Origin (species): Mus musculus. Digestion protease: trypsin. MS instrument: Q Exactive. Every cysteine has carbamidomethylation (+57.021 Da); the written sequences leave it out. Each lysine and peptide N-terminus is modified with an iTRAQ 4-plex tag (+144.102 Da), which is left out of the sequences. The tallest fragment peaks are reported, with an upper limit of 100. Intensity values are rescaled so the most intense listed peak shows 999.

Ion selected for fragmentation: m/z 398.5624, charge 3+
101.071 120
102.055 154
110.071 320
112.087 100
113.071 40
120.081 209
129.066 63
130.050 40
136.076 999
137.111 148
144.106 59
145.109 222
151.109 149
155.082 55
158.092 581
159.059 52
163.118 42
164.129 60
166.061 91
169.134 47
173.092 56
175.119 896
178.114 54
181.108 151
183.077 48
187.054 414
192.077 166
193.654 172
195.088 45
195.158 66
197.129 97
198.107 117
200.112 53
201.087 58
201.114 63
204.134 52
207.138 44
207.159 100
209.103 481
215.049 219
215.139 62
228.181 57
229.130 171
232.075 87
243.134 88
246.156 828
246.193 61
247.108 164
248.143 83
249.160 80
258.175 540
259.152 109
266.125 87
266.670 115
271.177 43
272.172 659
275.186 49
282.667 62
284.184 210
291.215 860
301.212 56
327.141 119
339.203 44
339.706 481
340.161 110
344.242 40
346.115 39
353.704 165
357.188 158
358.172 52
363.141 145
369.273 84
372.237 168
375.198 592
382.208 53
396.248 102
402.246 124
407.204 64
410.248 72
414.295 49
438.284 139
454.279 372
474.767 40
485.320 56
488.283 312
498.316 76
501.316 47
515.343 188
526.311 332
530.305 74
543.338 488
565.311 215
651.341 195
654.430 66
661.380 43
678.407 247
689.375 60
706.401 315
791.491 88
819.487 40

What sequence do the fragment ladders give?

Precursor m/z = 398.5624, charge = 3+, neutral mass = 1192.665 Da.

Beginning at water plus a proton (19.018), read the y ions from the C-terminus:
y1 175.119: +156.101 = R
y2 246.156: +71.037 = A
y3 375.198: +129.042 = E
y4 488.283: +113.085 = L/I
y5 651.341: +163.058 = Y
Step from the final y ion to the whole peptide (MH+): 542.33 = a gap that this step does not resolve

The b ladder begins at 1.007 (a proton) and is read from the N-terminus:
b1 301.212: +300.205 = R with the terminal +144.10
b2 414.295: +113.083 = L/I
b3 543.338: +129.043 = E
b4 706.401: +163.063 = Y
b5 819.487: +113.086 = L/I
Difference between MH+ less water and the last b ion: 356.18 = a gap that this step does not resolve

For the matched peptide, RIEYIEAR, the calculated mass is 1192.669 Da. These steps cannot tell L from I.

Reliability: 99%
Fragment annotation:
- Y immonium, 136.08
- y(1)+, 175.12
- y(2)+, 246.16
- b(3)++, 272.17
- y(3)+, 375.20
- y(1)-NH3+, 158.09
- b(3)+, 543.34
- b(3)-NH3+, 526.31
- b(4)+, 706.40
- y(4)+, 488.28
- a(4)+, 678.41
- cleaved tag, 145.11
- y(5)+, 651.34
- a(3)+, 515.34
- y(2)-NH3+, 229.13
- b(4)++, 353.70
- y(3)-H2O+, 357.19
- E immonium, 102.06
- b(1)++, 151.11
- R-NH3 immonium, 112.09
- int. IE, 243.13
- a(5)+, 791.49
- b(5)++, 410.25
- int. IE-CO, 215.14
- b(4)-NH3+, 689.38
- int. EA, 201.09
- int. EA-CO, 173.09
- b(1)+, 301.21
- y(3)-NH3+, 358.17
- b(2)+, 414.30
- int. EA-H2O, 183.08
- b(5)+, 819.49
- b(6)++, 474.77